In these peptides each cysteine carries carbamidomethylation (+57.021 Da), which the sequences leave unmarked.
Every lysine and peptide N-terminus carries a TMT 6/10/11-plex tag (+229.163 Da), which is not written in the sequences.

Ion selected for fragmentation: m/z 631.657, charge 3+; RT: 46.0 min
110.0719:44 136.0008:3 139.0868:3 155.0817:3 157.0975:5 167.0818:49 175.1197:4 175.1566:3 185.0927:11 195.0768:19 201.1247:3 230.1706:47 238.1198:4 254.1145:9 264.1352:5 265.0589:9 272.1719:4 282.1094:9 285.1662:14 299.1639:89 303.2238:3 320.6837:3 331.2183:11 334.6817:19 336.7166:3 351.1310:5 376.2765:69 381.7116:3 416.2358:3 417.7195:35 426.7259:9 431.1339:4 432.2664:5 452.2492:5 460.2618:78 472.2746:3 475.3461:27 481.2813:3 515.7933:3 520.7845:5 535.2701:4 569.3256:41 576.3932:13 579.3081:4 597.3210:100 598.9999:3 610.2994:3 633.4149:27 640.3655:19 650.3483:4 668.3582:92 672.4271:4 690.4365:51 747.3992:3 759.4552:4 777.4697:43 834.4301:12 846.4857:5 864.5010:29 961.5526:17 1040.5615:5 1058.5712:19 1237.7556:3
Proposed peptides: {"TEHAPS(+79.97)PSSGGTVK": "99%"}
PTMs: phosphorylation on S6
Formula: C72[13C]8H132N19[15N]2O29P
Calculated mass: 1891.9447 Da
Explained intensity: 87%
Bond coverage: 12 of 13
Protein match: Cyclin-dependent kinase 13 (Cdk13, Q69ZA1)
Position in protein: 521-534
Measured neutral mass: 1891.949 Da
Stretches of unproven order: P5-S6
Annotation: b3 = 597.3210 | b4 = 668.3582 | b3++ = 299.1639 | b2 = 460.2618 | y1 = 376.2765 | y5 = 690.4365 | int(PS-H2O) = 167.0818 | intact tag = 230.1706 | imm. H = 110.0719 | y6 = 777.4697 | a3 = 569.3256 | b6-H3PO4++ = 417.7195 | y7 = 864.5010 | y2 = 475.3461 | y4 = 633.4149 | b4++ = 334.6817 | a4 = 640.3655 | y8 = 961.5526 | y3 = 576.3932 | b6-H3PO4 = 834.4301 | int(PS) = 185.0927 | b1 = 331.2183 | int(PS(+79.97)) = 265.0589 | a2 = 432.2664 | int(PS-CO) = 157.0975 | y7-H2O = 846.4857 | b4-H2O = 650.3483 | b3-H2O = 579.3081 | y5-H2O = 672.4271 | y6-H2O = 759.4552 | b5-H2O = 747.3992 | y8++ = 481.2813 | y5-H2O++ = 336.7166 | prec-H3PO4+++ = 598.9999 | y8-H2O++ = 472.2746 | y9-H3PO4++ = 515.7933 | b11-H3PO4++ = 610.2994 | a1 = 303.2238 | int(TV) = 201.1247

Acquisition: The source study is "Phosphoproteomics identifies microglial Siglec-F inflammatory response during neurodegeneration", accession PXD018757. The sample is from Mus musculus. The digest was prepared with trypsin. For these spectra the fragmentation method was HCD.